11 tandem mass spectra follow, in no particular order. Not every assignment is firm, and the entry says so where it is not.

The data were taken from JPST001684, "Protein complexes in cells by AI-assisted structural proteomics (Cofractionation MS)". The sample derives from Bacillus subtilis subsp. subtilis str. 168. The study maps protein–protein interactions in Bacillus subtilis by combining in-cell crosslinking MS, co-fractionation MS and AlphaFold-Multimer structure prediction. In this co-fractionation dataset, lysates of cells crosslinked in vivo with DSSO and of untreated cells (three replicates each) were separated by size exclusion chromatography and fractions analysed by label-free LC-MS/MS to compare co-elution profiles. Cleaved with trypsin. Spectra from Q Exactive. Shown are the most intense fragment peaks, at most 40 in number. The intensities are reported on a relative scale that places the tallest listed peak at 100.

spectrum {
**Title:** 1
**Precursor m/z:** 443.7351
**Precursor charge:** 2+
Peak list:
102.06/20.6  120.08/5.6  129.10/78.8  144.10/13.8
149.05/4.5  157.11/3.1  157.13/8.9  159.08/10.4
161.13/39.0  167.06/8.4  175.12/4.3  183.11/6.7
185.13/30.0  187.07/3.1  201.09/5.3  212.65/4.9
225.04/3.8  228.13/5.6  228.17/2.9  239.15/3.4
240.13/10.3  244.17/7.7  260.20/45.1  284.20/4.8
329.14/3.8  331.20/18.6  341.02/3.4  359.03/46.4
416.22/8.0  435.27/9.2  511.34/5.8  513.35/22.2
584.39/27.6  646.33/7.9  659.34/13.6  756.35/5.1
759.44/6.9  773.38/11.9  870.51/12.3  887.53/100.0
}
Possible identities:
#1 INAE[Methyl]NPSK, probability 40%
#2 LNESQAPK, probability 10%
Another sequence also explains some of the peaks.
Annotated peaks (best match):
m/z 129.10: y1-H2O+
m/z 331.20: y3+
m/z 659.34: y6+
m/z 773.38: y7+
m/z 228.13: b2+
m/z 756.35: y7-NH3+

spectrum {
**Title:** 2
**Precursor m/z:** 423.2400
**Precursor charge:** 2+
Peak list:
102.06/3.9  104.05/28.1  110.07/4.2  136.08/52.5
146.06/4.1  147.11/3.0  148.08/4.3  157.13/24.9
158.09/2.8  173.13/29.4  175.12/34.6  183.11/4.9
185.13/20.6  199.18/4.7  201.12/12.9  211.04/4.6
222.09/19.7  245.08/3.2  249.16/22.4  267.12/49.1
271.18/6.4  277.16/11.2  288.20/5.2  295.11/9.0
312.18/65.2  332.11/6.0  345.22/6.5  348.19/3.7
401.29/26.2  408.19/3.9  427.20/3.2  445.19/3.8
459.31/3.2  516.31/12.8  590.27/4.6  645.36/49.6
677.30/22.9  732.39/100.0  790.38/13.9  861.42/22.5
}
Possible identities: none found

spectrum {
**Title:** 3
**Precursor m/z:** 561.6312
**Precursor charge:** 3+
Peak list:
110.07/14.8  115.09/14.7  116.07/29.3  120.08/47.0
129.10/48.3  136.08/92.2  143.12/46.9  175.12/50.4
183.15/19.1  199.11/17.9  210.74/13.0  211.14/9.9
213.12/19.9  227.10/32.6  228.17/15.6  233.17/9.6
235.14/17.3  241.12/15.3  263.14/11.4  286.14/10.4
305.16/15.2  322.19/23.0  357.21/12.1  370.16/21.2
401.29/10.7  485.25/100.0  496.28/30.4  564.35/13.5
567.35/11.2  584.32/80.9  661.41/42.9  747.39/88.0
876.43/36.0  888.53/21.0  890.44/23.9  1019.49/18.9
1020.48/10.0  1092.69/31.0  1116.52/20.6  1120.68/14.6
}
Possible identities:
#1 VKEPLPE[Methyl]EYVYFR, probability 70%
#2 VKEPLPEE[Methyl]YVYFR, probability 20%
The doubt is over which residue is modified.
Annotated peaks (best match):
m/z 485.25: y3+
m/z 136.08: Y immonium
m/z 747.39: y5+
m/z 584.32: y4+
m/z 175.12: y1+
m/z 120.08: F immonium
m/z 876.43: y6+
m/z 227.10: int(EP)
m/z 322.19: y2+
m/z 370.16: int(PE[Methyl]E)
m/z 213.12: int(PE[Methyl]-CO)
m/z 1019.49: y7+
m/z 199.11: int(EP-CO)
m/z 235.14: int(YV-CO)
m/z 228.17: b2+
m/z 241.12: int(PE[Methyl])
m/z 305.16: y2-NH3+
m/z 357.21: b3+
m/z 263.14: int(YV)
m/z 567.35: b5+
m/z 211.14: b2-NH3+

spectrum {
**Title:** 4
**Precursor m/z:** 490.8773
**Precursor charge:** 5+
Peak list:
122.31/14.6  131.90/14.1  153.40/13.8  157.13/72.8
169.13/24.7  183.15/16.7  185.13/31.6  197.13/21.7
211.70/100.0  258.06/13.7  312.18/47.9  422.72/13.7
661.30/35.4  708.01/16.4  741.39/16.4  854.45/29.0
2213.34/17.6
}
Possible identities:
#1 AIVRDGEIVAAPVLALSLSFDHR at M+1, probability 60%
Annotated peaks:
m/z 157.13: a2+
m/z 312.18: y2+
m/z 661.30: y5+
m/z 185.13: b2+
m/z 169.13: int(PV-CO)
m/z 197.13: int(PV)
m/z 741.39: b7+

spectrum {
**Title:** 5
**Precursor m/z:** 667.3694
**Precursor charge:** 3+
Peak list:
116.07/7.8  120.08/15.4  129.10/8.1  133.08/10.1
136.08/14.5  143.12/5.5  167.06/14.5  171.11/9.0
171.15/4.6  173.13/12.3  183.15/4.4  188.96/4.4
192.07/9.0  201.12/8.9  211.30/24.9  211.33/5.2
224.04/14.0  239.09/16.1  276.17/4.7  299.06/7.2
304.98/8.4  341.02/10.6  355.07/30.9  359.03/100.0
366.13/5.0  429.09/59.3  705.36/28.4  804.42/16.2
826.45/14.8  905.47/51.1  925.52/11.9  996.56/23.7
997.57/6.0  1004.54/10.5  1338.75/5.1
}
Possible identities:
#1 YRPQAPIVAVTVNDSISR[Methyl], probability 20%
#2 YRPQAPIVAVTVND[Methyl]SISR, probability 15%
The doubt is over which residue is modified.
Annotated peaks (best match):
m/z 905.47: y8+
m/z 705.36: y6+
m/z 996.56: b9+
m/z 804.42: y7+
m/z 826.45: b7+
m/z 136.08: Y immonium
m/z 925.52: b8+
m/z 1004.54: y9+
m/z 276.17: y2+

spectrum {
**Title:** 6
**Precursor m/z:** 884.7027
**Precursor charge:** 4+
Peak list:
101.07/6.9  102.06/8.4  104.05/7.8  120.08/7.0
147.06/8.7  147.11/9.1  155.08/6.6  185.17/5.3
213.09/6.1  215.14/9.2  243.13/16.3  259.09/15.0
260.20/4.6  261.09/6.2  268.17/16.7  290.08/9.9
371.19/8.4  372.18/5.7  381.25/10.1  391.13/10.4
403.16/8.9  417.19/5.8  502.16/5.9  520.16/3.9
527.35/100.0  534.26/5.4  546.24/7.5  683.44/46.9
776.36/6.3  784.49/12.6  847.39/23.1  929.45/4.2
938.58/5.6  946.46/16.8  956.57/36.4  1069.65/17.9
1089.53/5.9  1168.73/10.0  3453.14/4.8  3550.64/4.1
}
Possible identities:
#1 LEQYGGQAVSSIEELMETC[+71.0371]DIVIATTGVPGLIK, probability 90%
Annotated peaks:
m/z 527.35: y5+
m/z 683.44: y7+
m/z 956.57: y10+
m/z 847.39: b8+
m/z 1069.65: y11+
m/z 946.46: b9+
m/z 268.17: int(PGL)
m/z 243.13: b2+
m/z 259.09: int(EE)
m/z 784.49: y8+
m/z 391.13: int(TC[+71.0371]D)
m/z 381.25: int(PGLI)
m/z 1168.73: y12+
m/z 290.08: int(C[+71.0371]D)
m/z 215.14: a2+
m/z 147.11: y1+
m/z 403.16: int(C[+71.0371]DI)
m/z 102.06: E immonium
m/z 371.19: b3+
m/z 104.05: M immonium
m/z 101.07: Q immonium
m/z 155.08: int(PG)
m/z 776.36: b7+
m/z 261.09: int(ME)
m/z 938.58: y10-H2O+
m/z 534.26: b4+
m/z 260.20: y2+
m/z 929.45: b9-NH3+

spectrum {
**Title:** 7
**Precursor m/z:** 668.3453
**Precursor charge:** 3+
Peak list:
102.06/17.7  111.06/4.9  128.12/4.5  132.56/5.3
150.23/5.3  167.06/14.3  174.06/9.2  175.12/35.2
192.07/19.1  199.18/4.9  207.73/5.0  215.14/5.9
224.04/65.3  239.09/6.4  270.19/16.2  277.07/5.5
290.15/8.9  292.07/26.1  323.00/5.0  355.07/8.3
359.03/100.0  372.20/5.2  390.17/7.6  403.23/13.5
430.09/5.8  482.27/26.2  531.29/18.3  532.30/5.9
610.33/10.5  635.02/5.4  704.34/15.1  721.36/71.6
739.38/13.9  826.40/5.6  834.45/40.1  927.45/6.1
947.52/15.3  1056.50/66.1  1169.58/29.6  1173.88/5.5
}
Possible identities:
#1 RLPDQESTELIW[Trp->Kynurenin]QIDR, probability 90%
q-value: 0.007; Order not fixed by the main ion series: R1-L2, P3-D4
Annotated peaks:
m/z 721.36: y5+
m/z 1056.50: b9+
m/z 834.45: y6+
m/z 175.12: y1+
m/z 1169.58: b10+
m/z 482.27: b4+
m/z 531.29: y4+
m/z 102.06: E immonium
m/z 270.19: b2+
m/z 947.52: y7+
m/z 704.34: y5-NH3+
m/z 739.38: b6+
m/z 403.23: y3+
m/z 610.33: b5+
m/z 290.15: y2+
m/z 927.45: b8+
m/z 826.40: b7+

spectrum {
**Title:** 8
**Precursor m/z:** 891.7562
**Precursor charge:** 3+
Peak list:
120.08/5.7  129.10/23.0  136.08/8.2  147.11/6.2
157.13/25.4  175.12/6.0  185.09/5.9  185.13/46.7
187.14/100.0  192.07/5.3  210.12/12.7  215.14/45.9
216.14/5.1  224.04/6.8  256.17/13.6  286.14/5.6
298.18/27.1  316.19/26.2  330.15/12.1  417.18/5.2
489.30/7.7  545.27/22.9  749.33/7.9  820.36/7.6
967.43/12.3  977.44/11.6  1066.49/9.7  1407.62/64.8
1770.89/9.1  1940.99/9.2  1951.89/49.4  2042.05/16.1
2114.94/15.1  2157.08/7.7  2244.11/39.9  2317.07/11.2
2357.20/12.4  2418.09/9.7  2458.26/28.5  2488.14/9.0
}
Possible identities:
#1 IAATTTYPMTSKPEDVFAAMENER, probability 90%
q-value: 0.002; Specificity: one end was not made by the enzyme; Order not fixed by the main ion series: I1-A2, P8-K12, P13-D15, A19-E23
Annotated peaks:
m/z 1407.62: y12+
m/z 1951.89: y17+
m/z 185.13: b2+
m/z 157.13: a2+
m/z 545.27: int(PMTSK)
m/z 2114.94: y18+
m/z 256.17: b3+
m/z 967.43: y8+
m/z 330.15: int(PMT)
m/z 2317.07: y20+
m/z 1066.49: y9+
m/z 2418.09: y21+
m/z 136.08: Y immonium
m/z 749.33: y6+
m/z 820.36: y7+
m/z 175.12: y1+
m/z 120.08: F immonium

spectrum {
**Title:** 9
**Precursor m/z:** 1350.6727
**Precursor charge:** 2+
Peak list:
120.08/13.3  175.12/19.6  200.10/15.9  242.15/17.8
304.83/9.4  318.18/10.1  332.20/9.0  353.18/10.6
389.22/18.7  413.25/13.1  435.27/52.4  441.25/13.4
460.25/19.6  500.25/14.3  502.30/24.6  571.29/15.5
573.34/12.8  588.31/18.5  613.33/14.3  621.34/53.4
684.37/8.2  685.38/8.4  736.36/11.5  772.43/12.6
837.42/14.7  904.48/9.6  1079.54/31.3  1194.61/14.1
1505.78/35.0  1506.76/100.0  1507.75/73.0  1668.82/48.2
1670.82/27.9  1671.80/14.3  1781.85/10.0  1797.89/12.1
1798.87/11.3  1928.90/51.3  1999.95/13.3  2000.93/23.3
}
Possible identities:
#1 AQAGLFLAMQYPSEISGVTN[Deamidated]ADFLR, probability 98%
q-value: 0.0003; Order not fixed by the main ion series: A1-Q2, A3-L5, Q10-Y11, P12-E14, I15-V18, A21-D22, F23-L24
Annotated peaks:
m/z 1506.76: y14+
m/z 1507.75: b14+
m/z 621.34: y5+
m/z 435.27: y3+
m/z 1928.90: y17+
m/z 175.12: y1+
m/z 389.22: int(AGLF)
m/z 588.31: b6+
m/z 242.15: int(AGL)
m/z 200.10: b2+
m/z 571.29: b6-NH3+
m/z 837.42: y7+
m/z 1194.61: b11+
m/z 441.25: b5+
m/z 1999.95: y18+
m/z 120.08: F immonium
m/z 772.43: b8+
m/z 1797.89: y16+
m/z 736.36: y6+
m/z 318.18: int(GLF)
m/z 332.20: int(FLA)
m/z 684.37: b7-NH3+

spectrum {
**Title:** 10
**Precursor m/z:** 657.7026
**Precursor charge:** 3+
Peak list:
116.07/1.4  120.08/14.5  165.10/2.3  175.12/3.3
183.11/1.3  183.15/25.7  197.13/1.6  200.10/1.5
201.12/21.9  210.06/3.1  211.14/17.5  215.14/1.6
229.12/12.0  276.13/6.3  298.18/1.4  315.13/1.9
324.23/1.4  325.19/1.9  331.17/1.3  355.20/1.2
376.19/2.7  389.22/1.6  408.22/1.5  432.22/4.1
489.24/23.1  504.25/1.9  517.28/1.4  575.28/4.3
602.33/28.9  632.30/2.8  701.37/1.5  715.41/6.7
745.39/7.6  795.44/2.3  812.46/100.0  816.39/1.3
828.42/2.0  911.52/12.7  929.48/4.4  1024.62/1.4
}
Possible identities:
#1 DLFQAGLTTIVPIIGGGE[Methyl]R, probability 85%
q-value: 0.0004; Order not fixed by the main ion series: D1-L2, G16-E18
Annotated peaks:
m/z 812.46: y8+
m/z 602.33: y6+
m/z 183.15: int(PI-CO)
m/z 489.24: y5+
m/z 201.12: a2+
m/z 211.14: int(PI)
m/z 120.08: F immonium
m/z 911.52: y9+
m/z 229.12: b2+
m/z 745.39: b7+
m/z 715.41: y7+
m/z 276.13: int(FQ)
m/z 929.48: b9-H2O+
m/z 575.28: b5+
m/z 432.22: y4+
m/z 175.12: y1+
m/z 632.30: b6+
m/z 376.19: b3+
m/z 795.44: y8-NH3+
m/z 828.42: b8-H2O+
m/z 504.25: b4+
m/z 315.13: int(GGGE[Methyl])
m/z 197.13: int(VP)
m/z 389.22: int(LFQ)
m/z 215.14: int(LT)
m/z 200.10: int(QA)
m/z 1024.62: y10+
m/z 324.23: int(PII)

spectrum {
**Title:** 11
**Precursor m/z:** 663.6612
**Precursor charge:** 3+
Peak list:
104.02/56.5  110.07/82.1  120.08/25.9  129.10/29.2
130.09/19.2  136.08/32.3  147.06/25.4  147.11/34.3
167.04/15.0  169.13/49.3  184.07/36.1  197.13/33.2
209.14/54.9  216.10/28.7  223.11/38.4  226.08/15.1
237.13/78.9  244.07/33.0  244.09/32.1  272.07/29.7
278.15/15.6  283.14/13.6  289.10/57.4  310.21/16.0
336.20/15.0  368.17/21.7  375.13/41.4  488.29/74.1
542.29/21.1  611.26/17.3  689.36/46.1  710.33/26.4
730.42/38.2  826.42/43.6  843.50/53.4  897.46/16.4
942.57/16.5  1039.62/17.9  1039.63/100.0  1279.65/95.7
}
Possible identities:
#1 NEMVHVPDGIAHFLEH[Oxidation]K, probability 70%
Annotated peaks:
m/z 1279.65: y11+
m/z 110.07: H immonium
m/z 689.36: y5+
m/z 826.42: y6+
m/z 375.13: b3+
m/z 147.11: y1+
m/z 244.09: b2+
m/z 129.10: y1-H2O+
m/z 216.10: a2+
m/z 710.33: b6+
m/z 120.08: F immonium
m/z 368.17: int(MVH)
m/z 542.29: y4+
m/z 130.09: y1-NH3+
m/z 611.26: b5+
m/z 897.46: y7+
m/z 226.08: b2-H2O+
m/z 336.20: int(VHV)
m/z 283.14: y2-NH3+